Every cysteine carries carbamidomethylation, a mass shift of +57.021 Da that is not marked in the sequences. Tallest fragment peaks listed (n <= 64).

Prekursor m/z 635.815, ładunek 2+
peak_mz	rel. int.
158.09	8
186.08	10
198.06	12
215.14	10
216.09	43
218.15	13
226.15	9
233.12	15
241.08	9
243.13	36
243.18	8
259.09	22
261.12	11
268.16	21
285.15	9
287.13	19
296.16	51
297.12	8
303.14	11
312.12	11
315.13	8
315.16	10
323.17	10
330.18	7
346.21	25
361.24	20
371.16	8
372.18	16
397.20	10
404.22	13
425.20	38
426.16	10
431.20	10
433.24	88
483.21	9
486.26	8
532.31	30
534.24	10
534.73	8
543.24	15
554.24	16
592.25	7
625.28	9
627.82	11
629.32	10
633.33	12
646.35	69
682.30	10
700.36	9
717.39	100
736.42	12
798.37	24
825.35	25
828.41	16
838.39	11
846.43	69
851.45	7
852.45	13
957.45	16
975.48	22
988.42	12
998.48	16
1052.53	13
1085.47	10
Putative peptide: [Gln->pyro-Glu]-QALEEANVSQAK
Estimated confidence: confident, 99%
Modified residues: cyclisation to pyroglutamate on the N-terminus; Monoisotopic mass: 1269.6201 Da; Matched intensity: 56%; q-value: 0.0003; Source protein: Internal virion protein (gp37, A9J7C5); Location: 833-844; Taxon: Pseudomonas phage
Annotation: [(218.15, "y2"), (268.16, "a3"), (287.13, "SQA internal"), (296.16, "b3"), (297.12, "EAN-H2O internal"), (315.13, "EAN internal"), (315.16, "y6-NH3++"), (346.21, "y3"), (372.18, "LEE internal"), (425.20, "b4"), (433.24, "y4"), (532.31, "y5"), (554.24, "b5"), (625.28, "b6"), (629.32, "y6-NH3"), (646.35, "y6"), (700.36, "y7-NH3"), (717.39, "y7"), (828.41, "y8-H2O"), (838.39, "b8"), (846.43, "y8"), (957.45, "y9-H2O"), (975.48, "y9")]

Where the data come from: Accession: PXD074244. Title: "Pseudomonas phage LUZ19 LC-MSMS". The biological material was derived from Pseudomonas phage LUZ19. Proteolytic enzyme: trypsin. Instrument | impact II.